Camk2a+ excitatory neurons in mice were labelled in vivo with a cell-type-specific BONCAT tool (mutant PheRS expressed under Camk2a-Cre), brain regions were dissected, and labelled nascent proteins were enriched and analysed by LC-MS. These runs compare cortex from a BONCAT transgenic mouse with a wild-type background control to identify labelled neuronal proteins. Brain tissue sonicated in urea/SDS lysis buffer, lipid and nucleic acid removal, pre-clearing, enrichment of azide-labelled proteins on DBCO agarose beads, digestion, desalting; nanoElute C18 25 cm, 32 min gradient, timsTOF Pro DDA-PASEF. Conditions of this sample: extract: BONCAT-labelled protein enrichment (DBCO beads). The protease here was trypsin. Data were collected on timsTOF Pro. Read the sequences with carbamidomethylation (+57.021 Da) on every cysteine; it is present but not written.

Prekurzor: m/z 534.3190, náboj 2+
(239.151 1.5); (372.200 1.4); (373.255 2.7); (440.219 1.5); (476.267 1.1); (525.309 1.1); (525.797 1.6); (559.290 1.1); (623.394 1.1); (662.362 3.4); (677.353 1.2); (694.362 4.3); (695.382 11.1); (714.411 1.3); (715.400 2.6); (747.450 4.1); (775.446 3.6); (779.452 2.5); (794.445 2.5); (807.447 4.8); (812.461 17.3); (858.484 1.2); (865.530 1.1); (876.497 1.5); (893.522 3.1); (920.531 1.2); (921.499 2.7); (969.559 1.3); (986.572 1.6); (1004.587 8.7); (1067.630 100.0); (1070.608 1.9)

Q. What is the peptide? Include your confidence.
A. VRPGAVDVVR (0.99)

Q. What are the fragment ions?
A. 1067.630 is precursor, 812.461 is y8, 695.382 is b7, 893.522 is b9, 373.255 is y3, 715.400 is y7, 794.445 is b8, 239.151 is b2-NH3, 876.497 is b9-NH3, 525.309 is precursor-H2O++, 476.267 is y9-NH3++

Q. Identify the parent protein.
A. Membrane-associated phosphatidylinositol transfer protein 3 (Pitpnm3, Q3UHE1), residues 760 to 769.